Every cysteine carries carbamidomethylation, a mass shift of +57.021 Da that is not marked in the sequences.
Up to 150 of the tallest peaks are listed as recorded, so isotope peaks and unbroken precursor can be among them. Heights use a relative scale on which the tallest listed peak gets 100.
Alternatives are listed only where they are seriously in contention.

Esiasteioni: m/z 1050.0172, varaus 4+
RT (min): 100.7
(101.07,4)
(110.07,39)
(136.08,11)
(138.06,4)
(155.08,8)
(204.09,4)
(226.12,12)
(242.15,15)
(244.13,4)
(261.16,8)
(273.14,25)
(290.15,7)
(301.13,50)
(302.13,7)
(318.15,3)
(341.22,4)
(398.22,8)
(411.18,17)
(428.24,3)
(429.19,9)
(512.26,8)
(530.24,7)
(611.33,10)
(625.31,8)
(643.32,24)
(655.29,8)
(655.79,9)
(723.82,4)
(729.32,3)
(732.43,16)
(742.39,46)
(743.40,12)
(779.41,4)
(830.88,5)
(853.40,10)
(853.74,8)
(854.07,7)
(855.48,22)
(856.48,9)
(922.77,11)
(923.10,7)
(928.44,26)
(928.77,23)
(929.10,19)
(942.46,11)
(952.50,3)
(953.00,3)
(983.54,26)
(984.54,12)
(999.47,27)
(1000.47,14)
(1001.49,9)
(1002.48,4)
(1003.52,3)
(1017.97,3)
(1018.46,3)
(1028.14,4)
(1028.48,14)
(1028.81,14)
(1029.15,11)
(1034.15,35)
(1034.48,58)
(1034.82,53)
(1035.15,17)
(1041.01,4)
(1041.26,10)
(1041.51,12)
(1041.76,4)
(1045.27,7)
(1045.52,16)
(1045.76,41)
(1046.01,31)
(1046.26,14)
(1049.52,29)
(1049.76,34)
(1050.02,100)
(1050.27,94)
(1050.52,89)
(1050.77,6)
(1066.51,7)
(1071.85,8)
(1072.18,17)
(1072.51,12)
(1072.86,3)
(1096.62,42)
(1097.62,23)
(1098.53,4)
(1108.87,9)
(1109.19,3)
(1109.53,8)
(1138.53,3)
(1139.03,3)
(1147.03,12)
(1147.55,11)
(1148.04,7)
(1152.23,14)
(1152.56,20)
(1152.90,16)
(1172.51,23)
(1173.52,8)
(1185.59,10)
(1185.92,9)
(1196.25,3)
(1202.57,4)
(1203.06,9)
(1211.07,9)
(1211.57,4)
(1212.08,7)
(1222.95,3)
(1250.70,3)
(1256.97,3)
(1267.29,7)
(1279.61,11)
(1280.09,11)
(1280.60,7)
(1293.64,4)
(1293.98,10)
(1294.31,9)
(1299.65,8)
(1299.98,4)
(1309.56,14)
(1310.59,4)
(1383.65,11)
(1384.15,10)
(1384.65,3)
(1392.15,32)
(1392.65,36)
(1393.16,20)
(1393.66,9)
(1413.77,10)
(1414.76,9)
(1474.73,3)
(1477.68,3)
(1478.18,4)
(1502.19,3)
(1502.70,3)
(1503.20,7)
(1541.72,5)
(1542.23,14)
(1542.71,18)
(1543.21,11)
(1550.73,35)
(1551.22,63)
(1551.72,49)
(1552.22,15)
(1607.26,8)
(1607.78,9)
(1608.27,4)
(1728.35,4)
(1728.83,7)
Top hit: HYQTLVIQLPGYPQHQTVTTTEITHHGTCQDVNHNK as its M+1 isotope
Confidence: 0.90
Modifications: only the fixed ones | Formula: C182H279N55O58S | Theoretical neutral mass: 4195.0294 Da | Protein: Desmoplakin (DSP, P15924) | Location: 618-653 | Neutral mass: 4196.040 Da (M+1 peak) | Stretches of unproven order: H1-Y2, P13-Q14, T17-E22, I23-T24, G27-D31, N35-K36
Explained peaks:
261.16  y2+ +NK
398.22  y3+ +H
512.26  y4+ +N
611.33  y5+ +V
1172.51  y10+
1309.56  y11+ +H
655.29  y11++
723.82  y12++ +H
830.88  y14++ +IT
1147.03  y20++
1211.07  y21++ +Q
1279.61  y22++ +H
853.40  y22+++
1392.15  y24++ +PQ
928.44  y24+++
1502.19  y26++ +GY
1550.73  y27++ +P
1034.15  y27+++
1607.26  y28++ +L
1071.85  y28+++
1152.23  y30+++ +IQ
1222.95  y32+++ +LV
301.13  b2+ +HY
429.19  b3+ +Q
530.24  b4+ +T
643.32  b5+ +L
742.39  b6+ +V
855.48  b7+ +I
428.24  b7++
983.54  b8+ +Q
1096.62  b9+ +L
1250.70  b11+ +PG
1413.77  b12+ +Y
952.50  b16++
244.13  y2-NH3+
1138.53  y20-NH3++
1202.57  y21-NH3++
1383.65  y24-NH3++
1541.72  y27-H2O++
1542.23  y27-NH3++
411.18  b3-H2O+
625.31  b5-H2O+
273.14  a2+
1045.27  parent-H2O++++
1045.52  parent-NH3++++
155.08  internal PG
226.12  internal PQ
242.15  internal IQ
318.15  internal PGY
341.22  internal VIQ
101.07  Q immonium
110.07  H immonium
136.08  Y immonium
302.13  b2+ isotope
655.79  y11++ isotope
743.40  b6+ isotope
853.74  y22+++ isotope
854.07  y22+++ 2nd isotope
856.48  b7+ isotope
928.77  y24+++ isotope
929.10  y24+++ 2nd isotope
953.00  b16++ isotope
984.54  b8+ isotope
1034.48  y27+++ isotope
1034.82  y27+++ 2nd isotope
1035.15  y27+++ 3rd isotope
1045.76  parent-NH3++++ isotope
1046.01  parent-NH3++++ 2nd isotope
1046.26  parent-NH3++++ 3rd isotope
1072.18  y28+++ isotope
1072.51  y28+++ 2nd isotope
1097.62  b9+ isotope
1139.03  y20-NH3++ isotope
1152.56  y30+++ isotope
1152.90  y30+++ 2nd isotope
1173.52  y10+ isotope
1203.06  y21-NH3++ isotope
1211.57  y21++ isotope
1212.08  y21++ 2nd isotope
1384.15  y24-NH3++ isotope
1384.65  y24-NH3++ 2nd isotope
1392.65  y24++ isotope
1393.16  y24++ 2nd isotope
1393.66  y24++ 3rd isotope
1414.76  b12+ isotope
1502.70  y26++ isotope
1503.20  y26++ 2nd isotope
1551.22  y27++ isotope
1551.72  y27++ 2nd isotope
1552.22  y27++ 3rd isotope
1607.78  y28++ isotope
1608.27  y28++ 2nd isotope

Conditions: The material is from Homo sapiens. Experimental condition: material: stimulated saliva; extract: LysC and trypsin digest; method: nano-LC C18 reversed phase, Q Exactive HF, top12 DDA HCD. Cleavage enzyme: trypsin. Peptide fragmentation: HCD.